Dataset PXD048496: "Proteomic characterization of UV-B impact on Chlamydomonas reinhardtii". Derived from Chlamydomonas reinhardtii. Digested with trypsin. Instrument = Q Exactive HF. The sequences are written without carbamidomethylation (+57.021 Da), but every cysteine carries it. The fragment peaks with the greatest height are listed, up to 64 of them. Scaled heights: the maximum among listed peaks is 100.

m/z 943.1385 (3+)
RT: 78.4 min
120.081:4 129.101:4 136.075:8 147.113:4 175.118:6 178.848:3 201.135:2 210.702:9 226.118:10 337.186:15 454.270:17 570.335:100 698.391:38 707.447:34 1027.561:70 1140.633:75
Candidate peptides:
- VPASVPISYNFDSYM[Oxidation]LTEVQPGQLR [90%]
Mods: oxidation on M15; Molecular formula: C127H195N31O40S; Calculated mass: 2826.3898 Da; Error: +1.4 ppm; Explained intensity: 86%; Cleavages seen: 6 of 24; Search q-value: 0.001; From protein: cytochrome-c oxidase (cox2b, Q9AU02)
Peak identities: 120.081 [imm. F] | 136.075 [imm. Y] | 175.118 [y1] | 226.118 [int. QP] | 337.186 [b4-H2O] | 454.270 [b5] | 570.335 [y5] | 698.391 [y6] | 1027.561 [y9] | 1140.633 [y10]